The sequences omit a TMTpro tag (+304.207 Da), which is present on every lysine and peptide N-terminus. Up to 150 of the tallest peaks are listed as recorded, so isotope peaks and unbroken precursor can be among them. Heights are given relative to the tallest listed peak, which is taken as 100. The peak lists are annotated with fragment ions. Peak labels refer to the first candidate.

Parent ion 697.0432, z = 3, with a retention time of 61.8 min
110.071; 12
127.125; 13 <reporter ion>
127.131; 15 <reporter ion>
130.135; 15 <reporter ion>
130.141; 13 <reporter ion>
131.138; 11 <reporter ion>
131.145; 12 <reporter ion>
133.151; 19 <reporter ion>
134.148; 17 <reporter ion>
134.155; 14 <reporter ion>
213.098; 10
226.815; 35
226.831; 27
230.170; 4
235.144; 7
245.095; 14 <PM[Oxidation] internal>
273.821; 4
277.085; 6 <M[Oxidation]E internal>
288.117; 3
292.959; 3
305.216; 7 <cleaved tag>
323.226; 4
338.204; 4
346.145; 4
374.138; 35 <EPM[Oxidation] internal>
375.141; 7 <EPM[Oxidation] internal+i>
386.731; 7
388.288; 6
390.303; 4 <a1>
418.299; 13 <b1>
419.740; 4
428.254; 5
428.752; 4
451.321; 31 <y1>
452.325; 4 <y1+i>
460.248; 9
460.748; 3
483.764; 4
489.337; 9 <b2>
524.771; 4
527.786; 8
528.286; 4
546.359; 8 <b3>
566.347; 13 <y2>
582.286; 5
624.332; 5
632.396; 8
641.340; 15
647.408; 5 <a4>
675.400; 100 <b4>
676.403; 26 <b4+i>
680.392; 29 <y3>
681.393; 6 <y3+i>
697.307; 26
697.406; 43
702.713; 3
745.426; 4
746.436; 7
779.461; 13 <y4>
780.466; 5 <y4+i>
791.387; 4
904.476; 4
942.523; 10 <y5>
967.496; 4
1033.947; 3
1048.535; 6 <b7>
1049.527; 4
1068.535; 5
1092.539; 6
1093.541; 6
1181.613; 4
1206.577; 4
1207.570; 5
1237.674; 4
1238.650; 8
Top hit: LAGEPM[Oxidation]EVYVNDK
Estimated confidence: 99%
Mods: oxidation on M6 | Chemical formula: C80[13C]14H151N17[15N]4O29S | Calculated monoisotopic mass: 2088.1058 Da | Precursor error: +0.9 ppm | Share of listed intensity explained: 58% | Protein match: Flagellar motor switch protein FliN (fliN, Q6MI47) | Position in protein: 78-90
Likely co-fragmented peptide: IVDNHNGMLELGTSER (3+, m/z 697.03): b3 632.396, b4 746.436, y7 791.387, y8 904.476, y10 1092.539, y11 1206.577

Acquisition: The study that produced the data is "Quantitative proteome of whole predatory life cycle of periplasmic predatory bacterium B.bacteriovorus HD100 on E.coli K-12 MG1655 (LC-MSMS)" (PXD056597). This sample is of Bdellovibrio bacteriovorus HD100 origin. Sample details: strain: HD100 and K-12 MG1655; material: cell pellet; genotype: wild type; medium: Ca/HEPES buffer. Enzyme: trypsin. What were the spectra measured on? Orbitrap Fusion Lumos.